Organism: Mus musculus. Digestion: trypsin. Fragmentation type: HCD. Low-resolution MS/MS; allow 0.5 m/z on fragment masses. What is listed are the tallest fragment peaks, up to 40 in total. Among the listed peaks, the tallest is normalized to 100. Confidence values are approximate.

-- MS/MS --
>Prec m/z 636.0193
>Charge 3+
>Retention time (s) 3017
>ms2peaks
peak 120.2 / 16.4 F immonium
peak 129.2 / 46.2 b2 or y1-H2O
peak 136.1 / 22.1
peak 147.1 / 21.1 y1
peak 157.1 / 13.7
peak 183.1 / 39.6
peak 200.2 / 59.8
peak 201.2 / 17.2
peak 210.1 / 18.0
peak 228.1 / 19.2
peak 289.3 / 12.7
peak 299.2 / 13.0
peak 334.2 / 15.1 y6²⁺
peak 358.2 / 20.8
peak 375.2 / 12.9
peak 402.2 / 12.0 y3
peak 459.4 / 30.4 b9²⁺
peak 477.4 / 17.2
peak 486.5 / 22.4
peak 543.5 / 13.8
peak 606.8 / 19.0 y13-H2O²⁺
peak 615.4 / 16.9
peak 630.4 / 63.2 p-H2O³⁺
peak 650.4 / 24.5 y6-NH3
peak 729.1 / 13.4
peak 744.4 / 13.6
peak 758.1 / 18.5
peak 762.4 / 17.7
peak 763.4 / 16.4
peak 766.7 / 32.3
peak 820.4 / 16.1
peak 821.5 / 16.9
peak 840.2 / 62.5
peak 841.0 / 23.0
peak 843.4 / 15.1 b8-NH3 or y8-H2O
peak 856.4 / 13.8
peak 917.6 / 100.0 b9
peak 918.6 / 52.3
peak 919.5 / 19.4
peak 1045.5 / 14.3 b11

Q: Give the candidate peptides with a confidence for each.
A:
#1 GAFFPRPSGAGPPAPPVRK, confident